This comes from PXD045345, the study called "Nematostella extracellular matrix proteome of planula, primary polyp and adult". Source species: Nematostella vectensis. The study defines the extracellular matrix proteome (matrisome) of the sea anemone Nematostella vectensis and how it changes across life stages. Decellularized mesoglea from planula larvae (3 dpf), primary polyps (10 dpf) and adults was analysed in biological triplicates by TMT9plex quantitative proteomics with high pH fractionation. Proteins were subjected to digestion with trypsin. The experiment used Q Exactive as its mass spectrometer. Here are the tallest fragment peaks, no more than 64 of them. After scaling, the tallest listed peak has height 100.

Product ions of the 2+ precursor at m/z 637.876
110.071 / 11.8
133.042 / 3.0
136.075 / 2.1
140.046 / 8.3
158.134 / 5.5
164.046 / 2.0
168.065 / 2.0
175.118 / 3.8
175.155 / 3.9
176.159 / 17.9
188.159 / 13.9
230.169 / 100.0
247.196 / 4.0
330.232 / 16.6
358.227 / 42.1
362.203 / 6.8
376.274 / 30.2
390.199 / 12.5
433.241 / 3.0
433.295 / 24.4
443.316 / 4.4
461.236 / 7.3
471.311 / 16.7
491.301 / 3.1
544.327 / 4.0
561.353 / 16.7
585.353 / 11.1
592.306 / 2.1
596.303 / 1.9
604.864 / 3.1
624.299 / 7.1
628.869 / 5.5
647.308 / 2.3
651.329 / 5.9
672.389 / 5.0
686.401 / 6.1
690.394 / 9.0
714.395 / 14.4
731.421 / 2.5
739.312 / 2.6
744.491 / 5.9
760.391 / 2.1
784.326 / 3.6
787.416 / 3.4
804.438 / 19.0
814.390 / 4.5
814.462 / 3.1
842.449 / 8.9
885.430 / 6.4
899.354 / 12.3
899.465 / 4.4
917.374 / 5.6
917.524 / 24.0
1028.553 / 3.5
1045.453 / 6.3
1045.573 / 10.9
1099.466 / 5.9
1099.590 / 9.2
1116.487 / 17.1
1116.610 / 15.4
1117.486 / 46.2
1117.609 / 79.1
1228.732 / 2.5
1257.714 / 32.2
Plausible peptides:
- [+229.1629]-QLNEQGK[+229.1629], 99%
Matched intensity: 47% | Backbone bonds with an ion: 6 of 6 | Protein's organism: Nematostella vectensis | Order not shown by the fragments: none
Fragment matches: whole tag 230.169, b(1) 358.227, y(1) 376.274, y(2) 433.295, y(6) 917.524, y(5) 804.438, b(2) 471.311, y(3) 561.353, a(1) 330.232, b(4) 714.395, b(3) 585.353, y(4) 690.394, b(5) 842.449, a(4) 686.401, precursor-H2O++ 628.869, y(4)-H2O 672.389, a(2) 443.316, y(3)-NH3 544.327, y(5)-NH3 787.416, a(5) 814.462